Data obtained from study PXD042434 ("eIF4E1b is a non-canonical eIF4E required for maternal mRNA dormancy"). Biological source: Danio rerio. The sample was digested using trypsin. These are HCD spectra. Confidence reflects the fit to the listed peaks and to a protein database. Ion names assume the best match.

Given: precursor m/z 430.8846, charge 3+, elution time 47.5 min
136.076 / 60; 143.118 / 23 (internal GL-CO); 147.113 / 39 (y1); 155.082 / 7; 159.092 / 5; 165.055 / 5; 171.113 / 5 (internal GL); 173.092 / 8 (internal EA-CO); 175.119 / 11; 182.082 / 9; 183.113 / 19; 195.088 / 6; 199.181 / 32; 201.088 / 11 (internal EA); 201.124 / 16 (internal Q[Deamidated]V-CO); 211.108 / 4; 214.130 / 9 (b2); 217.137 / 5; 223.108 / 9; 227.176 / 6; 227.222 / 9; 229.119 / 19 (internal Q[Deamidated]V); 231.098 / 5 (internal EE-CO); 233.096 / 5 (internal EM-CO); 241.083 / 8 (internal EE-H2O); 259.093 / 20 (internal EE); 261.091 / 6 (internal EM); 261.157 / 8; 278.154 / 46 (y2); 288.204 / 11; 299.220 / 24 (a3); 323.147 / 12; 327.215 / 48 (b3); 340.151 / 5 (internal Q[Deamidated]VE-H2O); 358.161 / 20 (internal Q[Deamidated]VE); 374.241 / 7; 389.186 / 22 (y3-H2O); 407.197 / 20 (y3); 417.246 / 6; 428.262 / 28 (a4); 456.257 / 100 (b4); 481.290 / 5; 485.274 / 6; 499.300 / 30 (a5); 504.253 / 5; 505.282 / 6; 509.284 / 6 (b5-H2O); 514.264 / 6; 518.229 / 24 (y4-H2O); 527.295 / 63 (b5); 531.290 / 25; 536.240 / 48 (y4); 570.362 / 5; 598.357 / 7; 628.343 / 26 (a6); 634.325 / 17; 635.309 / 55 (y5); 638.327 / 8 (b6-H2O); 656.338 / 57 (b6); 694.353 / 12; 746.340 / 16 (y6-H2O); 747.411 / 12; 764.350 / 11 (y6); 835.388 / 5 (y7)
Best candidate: RGLEAQ[Deamidated]VEEMK, probability 99%
Precursor mass error: +2.6 ppm
Matched intensity: 71%
Backbone bonds with an ion: 9 of 10
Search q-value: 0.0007
Protein: Myosin-11a isoform X1 (myh11a, A0A8M9QFE6)
Residues: 1542-1552
Measured neutral mass: 1289.632 Da
Order taken from the database: R1-G2